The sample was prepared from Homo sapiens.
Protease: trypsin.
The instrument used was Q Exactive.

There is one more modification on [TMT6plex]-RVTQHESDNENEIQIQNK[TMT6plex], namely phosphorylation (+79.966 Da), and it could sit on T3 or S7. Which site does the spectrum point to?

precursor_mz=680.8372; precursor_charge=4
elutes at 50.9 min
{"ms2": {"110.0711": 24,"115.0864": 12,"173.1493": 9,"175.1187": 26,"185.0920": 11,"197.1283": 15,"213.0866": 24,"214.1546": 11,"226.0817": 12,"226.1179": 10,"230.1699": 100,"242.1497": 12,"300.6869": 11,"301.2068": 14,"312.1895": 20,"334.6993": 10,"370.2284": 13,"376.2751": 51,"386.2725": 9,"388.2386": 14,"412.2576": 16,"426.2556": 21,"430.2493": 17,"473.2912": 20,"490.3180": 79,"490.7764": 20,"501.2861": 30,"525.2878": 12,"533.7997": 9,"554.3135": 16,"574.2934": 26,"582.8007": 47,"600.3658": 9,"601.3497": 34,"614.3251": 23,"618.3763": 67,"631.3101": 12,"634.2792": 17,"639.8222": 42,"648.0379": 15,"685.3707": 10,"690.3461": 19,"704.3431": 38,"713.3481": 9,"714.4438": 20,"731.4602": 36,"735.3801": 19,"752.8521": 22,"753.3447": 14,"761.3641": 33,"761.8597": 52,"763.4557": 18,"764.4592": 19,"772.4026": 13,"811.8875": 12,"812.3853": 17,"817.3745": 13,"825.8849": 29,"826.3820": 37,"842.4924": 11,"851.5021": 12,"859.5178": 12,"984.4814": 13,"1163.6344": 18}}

The modified site is S7, giving [TMT6plex]-RVTQHES[Phospho]DNENEIQIQNK[TMT6plex]. S7, not T3, is consistent with b5++ at 426.2556, b6++ at 490.7764 and b5 at 851.5021.

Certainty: 0.90
Peak labels: 110.0711 imm(H), 214.1546 internal IQ-CO, 230.1699 cleaved tag, 242.1497 internal IQ, 376.2751 y1, 386.2725 b1, 426.2556 b5++, 473.2912 y2-NH3, 490.3180 y2, 490.7764 b6++, 525.2878 b7-H3PO4++, 582.8007 b8-H3PO4++, 600.3658 y3-H2O, 601.3497 y3-NH3, 618.3763 y3, 639.8222 b9-H3PO4++, 704.3431 b10-H3PO4++, 714.4438 b4, 731.4602 y4, 761.3641 b11-H3PO4++, 761.8597 b11-H3PO4++ 13C, 825.8849 b12-H3PO4++, 826.3820 b12-H3PO4++ 13C, 842.4924 y5-NH3, 851.5021 b5, 859.5178 y5